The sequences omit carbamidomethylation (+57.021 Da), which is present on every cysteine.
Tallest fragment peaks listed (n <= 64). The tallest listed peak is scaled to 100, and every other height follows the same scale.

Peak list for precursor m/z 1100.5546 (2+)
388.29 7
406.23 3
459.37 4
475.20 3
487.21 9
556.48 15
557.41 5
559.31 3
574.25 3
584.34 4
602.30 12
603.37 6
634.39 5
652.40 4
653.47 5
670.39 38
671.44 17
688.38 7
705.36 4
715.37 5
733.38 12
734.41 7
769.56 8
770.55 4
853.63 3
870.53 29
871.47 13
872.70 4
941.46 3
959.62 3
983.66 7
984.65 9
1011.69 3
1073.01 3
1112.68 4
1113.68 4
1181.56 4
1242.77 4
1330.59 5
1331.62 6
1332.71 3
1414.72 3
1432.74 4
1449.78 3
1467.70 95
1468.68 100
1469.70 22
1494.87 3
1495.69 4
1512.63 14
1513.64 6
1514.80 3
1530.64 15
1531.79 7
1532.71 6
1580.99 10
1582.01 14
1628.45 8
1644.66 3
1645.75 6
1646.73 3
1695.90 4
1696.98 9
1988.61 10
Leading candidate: EEFVDLPEEELTVNPALQK
Reliability: 99%
Modifications: none
Elemental formula: C98H154N22O35
Calculated monoisotopic mass: 2199.0947 Da
Explained intensity: 73%
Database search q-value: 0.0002
Observed mass: 2199.095 Da
Order taken from the database: E1-F3, P7-E8, A16-K19
Assignments: 406.23 [b3]; 459.37 [y4]; 487.21 [b4-H2O]; 556.48 [y5]; 557.41 [y5 isotope]; 602.30 [b5-H2O]; 603.37 [b5-H2O isotope]; 652.40 [y6-H2O]; 653.47 [y6-NH3]; 670.39 [y6]; 671.44 [y6 isotope]; 705.36 [a6]; 715.37 [b6-H2O]; 733.38 [b6]; 769.56 [y7]; 770.55 [y7 isotope]; 853.63 [y8-NH3]; 870.53 [y8]; 871.47 [y8 isotope]; 941.46 [b8-H2O]; 959.62 [b8]; 983.66 [y9]; 1112.68 [y10]; 1330.59 [b11]; 1449.78 [y13-H2O]; 1467.70 [y13]; 1468.68 [y13 isotope]; 1512.63 [b13-H2O]; 1513.64 [b13-H2O isotope]; 1530.64 [b13]; 1531.79 [b13 isotope]; 1580.99 [y14]; 1644.66 [b14]; 1695.90 [y15]

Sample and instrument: The sample analysed here came from Trypanosoma cruzi Dm28c. Recorded for this sample: strain: Dm28c; genotype: wild type. The proteins were cleaved with trypsin. The spectra were recorded on LTQ Orbitrap XL ETD. The fragment scans are low resolution (about ±0.5 m/z).